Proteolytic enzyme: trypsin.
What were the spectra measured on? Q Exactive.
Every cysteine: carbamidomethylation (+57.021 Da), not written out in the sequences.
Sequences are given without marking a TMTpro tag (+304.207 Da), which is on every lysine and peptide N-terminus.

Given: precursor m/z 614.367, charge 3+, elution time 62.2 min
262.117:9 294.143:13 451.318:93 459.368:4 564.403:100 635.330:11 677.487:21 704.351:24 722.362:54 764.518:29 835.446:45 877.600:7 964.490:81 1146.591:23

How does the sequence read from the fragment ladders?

The precursor at m/z 614.367 with charge 3+ has a neutral mass of 1840.079 Da.

y series read C-terminus first; origin at water plus a proton (19.018):
y1 451.318: +432.300 = K(+304.21)
y2 564.403: +113.085 = L/I
y3 677.487: +113.084 = L/I
y4 764.518: +87.031 = S
y5 877.600: +113.082 = L/I
Intact peptide (MH+) less the final y ion: 963.49 = an unread stretch

Here is the b series, read from the N-terminus and starting from a proton (1.007):
b ion 635.330: +634.323 = an unread stretch
b ion 722.362: +87.032 = S
b ion 835.446: +113.084 = L/I
b ion 964.490: +129.044 = E

That gives [gap 634.323]SLELSLLK; these steps do not settle the rest. Read L as L or I.

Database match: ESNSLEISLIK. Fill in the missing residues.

The gap of 634.323 is (+304.21)-ESN, calculated 634.325.
Total: 1840.080 Da calculated, 1840.079 Da from the precursor.

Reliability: secure, 99%
Peak labels:
564.40: y2
451.32: y1
964.49: b6
722.36: b4
835.45: b5
764.52: y4
704.35: b4-H2O
1146.59: b8-H2O
677.49: y3
635.33: b3
877.60: y5